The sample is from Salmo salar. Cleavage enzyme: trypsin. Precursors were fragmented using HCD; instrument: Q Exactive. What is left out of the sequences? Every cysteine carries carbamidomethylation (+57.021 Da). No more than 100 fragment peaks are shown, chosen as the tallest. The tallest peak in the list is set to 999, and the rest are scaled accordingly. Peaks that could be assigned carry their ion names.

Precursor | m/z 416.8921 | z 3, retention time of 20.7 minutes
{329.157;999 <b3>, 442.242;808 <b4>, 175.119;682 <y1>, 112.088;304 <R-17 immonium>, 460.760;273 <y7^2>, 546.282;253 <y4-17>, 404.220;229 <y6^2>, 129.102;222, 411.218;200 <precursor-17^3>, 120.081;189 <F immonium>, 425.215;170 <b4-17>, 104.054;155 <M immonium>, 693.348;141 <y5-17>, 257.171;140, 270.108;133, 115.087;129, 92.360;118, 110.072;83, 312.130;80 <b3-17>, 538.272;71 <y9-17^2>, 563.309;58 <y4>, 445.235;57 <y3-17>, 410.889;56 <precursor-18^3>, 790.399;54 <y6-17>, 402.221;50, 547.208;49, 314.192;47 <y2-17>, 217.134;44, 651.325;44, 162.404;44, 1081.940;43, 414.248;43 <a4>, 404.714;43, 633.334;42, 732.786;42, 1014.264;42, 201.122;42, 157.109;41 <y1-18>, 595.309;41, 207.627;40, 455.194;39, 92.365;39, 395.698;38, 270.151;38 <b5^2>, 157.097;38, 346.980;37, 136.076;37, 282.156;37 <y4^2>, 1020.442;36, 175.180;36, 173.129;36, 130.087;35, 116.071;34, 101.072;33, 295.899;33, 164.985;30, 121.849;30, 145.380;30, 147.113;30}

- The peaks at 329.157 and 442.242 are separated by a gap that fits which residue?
  Between the peaks lies a gap of 113.085, matching leucine or isoleucine (L/I), for which the residue mass is 113.084.

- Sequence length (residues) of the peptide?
  10 residues.

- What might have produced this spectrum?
  1. RGDLPFTMRR - near certain

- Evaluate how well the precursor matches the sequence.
  Since the calculated m/z is 416.8925, the error works out to -1.0 ppm.

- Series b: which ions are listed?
  b3, b4 and b5.